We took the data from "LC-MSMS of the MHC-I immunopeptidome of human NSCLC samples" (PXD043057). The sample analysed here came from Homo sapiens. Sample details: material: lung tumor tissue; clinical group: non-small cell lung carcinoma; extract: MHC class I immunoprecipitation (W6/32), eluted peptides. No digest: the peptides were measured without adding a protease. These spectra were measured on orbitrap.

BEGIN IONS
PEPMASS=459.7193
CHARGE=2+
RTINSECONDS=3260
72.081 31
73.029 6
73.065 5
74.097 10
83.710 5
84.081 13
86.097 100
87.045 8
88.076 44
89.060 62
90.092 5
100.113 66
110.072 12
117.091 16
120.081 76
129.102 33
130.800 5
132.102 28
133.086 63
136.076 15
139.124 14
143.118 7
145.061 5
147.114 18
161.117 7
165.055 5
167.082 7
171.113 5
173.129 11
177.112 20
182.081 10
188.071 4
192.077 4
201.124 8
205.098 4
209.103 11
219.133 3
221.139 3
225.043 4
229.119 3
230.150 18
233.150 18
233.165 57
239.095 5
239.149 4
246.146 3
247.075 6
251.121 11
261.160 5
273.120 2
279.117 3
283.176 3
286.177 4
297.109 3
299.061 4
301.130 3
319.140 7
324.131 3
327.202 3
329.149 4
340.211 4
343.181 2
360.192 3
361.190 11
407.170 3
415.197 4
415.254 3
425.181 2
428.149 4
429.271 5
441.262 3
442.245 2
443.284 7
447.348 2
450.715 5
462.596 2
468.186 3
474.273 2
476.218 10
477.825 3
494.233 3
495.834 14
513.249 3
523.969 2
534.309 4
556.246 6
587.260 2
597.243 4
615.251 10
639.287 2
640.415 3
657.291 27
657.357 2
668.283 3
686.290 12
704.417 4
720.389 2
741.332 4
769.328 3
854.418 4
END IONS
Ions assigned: [(132.10, "y(1) +L"), (233.15, "y(2) +T"), (209.10, "b(2) +AH"), (324.13, "b(3) +D"), (468.19, "b(5) +GS"), (615.25, "b(6) +F"), (686.29, "b(7) +A"), (286.18, "y(3)-H2O"), (415.20, "y(8)-H2O²⁺"), (597.24, "b(6)-H2O"), (668.28, "b(7)-H2O"), (769.33, "b(8)-H2O"), (587.26, "a(6)"), (450.72, "parent-H2O²⁺"), (86.10, "imm. L/I"), (110.07, "imm. H"), (120.08, "imm. F")]
Plausible peptides:
1. AHDGSFATL [99%]
Matched intensity: 27% | Bond coverage: 6 of 8 | Taxon: Homo sapiens | Neutral mass: 917.424 Da